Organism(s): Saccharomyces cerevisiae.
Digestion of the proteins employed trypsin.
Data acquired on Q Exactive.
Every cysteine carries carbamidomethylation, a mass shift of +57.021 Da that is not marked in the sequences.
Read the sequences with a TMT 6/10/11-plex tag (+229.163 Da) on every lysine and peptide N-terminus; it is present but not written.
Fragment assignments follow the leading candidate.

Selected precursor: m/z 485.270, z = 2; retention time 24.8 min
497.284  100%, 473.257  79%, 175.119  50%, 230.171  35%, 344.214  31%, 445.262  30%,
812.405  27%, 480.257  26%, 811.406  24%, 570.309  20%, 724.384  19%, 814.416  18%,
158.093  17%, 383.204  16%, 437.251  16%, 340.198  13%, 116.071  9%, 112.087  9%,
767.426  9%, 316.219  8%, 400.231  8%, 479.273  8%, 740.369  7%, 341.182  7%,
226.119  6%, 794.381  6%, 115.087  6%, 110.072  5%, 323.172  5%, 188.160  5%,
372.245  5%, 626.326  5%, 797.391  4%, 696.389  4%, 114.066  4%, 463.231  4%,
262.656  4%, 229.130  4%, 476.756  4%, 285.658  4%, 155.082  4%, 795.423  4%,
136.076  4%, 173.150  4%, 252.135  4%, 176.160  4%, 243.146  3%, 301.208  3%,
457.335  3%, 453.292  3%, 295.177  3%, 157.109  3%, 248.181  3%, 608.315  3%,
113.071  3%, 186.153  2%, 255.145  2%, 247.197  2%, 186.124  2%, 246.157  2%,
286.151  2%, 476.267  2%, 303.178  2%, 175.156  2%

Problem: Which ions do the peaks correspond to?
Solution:
y_1 +R	175.12
y_2 +A	246.16
y_3 +G	303.18
y_4 +P	400.23
y_5 +P	497.28
y_6 +E	626.33
b_1 +N	344.21
b_2 +E	473.26
b_3 +P	570.31
b_5 +PG	724.38
b_6 +A	795.42
y_1-H2O	157.11
y_1-NH3	158.09
y_2-NH3	229.13
y_3-NH3	286.15
y_4-NH3	383.20
y_5-NH3	480.26
y_6-H2O	608.32
a_1	316.22
a_2	445.26
a_5	696.39
a_6	767.43
parent-H2O^2+	476.27
parent-NH3^2+	476.76
internal PG	155.08
internal PGA	226.12
internal PPG	252.14
internal PPGA	323.17
imm(R-NH3)	112.09
tag ion	230.17

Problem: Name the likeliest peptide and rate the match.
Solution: NEPPGAR - 0.99